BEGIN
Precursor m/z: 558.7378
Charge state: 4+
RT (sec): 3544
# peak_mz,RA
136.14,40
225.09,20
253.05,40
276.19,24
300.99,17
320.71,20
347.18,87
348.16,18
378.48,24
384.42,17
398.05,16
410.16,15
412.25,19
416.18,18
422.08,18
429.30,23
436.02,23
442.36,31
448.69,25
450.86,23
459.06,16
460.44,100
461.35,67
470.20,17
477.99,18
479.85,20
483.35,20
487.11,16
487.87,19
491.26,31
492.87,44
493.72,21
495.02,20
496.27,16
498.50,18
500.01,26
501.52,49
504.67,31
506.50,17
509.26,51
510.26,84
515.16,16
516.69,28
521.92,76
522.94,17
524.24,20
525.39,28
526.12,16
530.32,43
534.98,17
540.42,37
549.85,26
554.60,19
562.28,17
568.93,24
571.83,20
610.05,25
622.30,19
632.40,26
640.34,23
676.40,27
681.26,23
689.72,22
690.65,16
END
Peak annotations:
- immonium Y, 136.14
- a2, 225.09
- b2, 253.05
- y2, 276.19
- b5²⁺, 320.71
- y3, 347.18
- b3, 416.18
- b7²⁺, 442.36
- y4 or b11³⁺, 460.44
- b10²⁺, 632.40
- b5, 640.34
- b11²⁺, 689.72
Best candidate: DHYSHENDHQDVS[Phospho]QLATR
Certainty: 95%
PTMs: phosphorylation on S13; Theoretical neutral mass: 2230.9029 Da; Mass error: +8.6 ppm; Bond coverage: 8 of 17; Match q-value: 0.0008; From protein: Zinc-regulated transporter 2 (ZRT2, Q12436); Protein positions: 233-250; Taxon: Saccharomyces cerevisiae; Measured neutral mass: 2230.922 Da; Residues the ladder does not order: D1-H2, S4-H5, E6-N7, D8-Q10, V12-L15, T17-R18

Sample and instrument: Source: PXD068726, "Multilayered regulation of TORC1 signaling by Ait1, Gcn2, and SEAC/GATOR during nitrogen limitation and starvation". The biological source of the sample is Saccharomyces cerevisiae. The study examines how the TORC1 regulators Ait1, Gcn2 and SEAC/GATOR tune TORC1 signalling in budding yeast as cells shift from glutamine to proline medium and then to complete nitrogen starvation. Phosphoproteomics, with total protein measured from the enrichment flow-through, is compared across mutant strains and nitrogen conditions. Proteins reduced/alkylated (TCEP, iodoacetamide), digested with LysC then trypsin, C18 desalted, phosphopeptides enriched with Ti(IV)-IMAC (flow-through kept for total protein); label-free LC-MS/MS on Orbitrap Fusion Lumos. Proteolysis was carried out with trypsin. Spectra from Orbitrap Fusion Lumos. Low-resolution MS/MS; allow 0.5 m/z on fragment masses.